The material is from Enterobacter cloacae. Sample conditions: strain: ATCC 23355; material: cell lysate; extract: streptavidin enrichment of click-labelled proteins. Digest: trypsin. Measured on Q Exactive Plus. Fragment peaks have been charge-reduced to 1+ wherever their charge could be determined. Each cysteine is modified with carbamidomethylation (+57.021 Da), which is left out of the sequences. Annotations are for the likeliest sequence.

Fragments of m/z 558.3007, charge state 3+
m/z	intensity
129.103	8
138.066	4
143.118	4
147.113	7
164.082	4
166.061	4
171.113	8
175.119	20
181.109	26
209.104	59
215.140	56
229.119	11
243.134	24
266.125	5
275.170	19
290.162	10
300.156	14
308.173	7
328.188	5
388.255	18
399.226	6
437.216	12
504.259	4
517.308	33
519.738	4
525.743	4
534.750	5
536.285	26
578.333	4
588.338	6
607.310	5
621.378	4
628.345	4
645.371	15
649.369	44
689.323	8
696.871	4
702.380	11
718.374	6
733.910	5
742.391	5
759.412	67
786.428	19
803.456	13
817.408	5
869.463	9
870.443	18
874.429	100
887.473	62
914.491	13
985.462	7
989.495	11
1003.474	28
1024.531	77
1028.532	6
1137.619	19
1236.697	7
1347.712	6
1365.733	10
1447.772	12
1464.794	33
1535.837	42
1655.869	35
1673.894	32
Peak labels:
- int. AV-CO, 143.12
- int. AV, 171.11
- y1, 175.12
- a2, 181.11
- b2, 209.10
- int. LT, 215.14
- int. VE, 229.12
- int. HQ, 266.13
- b3-H2O, 290.16
- int. AVE, 300.16
- b3, 308.17
- int. VEV, 328.19
- int. AVEV, 399.23
- b4, 437.22
- y9-NH3++, 504.26
- y5, 517.31
- b5, 536.29
- b11++, 607.31
- a6, 621.38
- y6-NH3, 628.35
- y6, 645.37
- b6, 649.37
- y7-NH3, 742.39
- y7, 759.41
- b7, 786.43
- y8-H2O, 869.46
- y8-NH3, 870.44
- y8, 887.47
- b8, 914.49
- y9, 1024.53
- b9, 1028.53
- y10, 1137.62
- y11, 1236.70
- y12-H2O, 1347.71
- y12, 1365.73
- y13-NH3, 1447.77
- y13, 1464.79
- y14, 1535.84
Peptide: HAVEVLHQNQGALTR
Estimated confidence: 99%
Modified residues: none
Formula: C71H117N25O22
Monoisotopic mass: 1671.8805 Da
Precursor mass error: -0.1 ppm
Explained intensity: 68%
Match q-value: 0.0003
Residues whose order the peaks leave open: A12-T14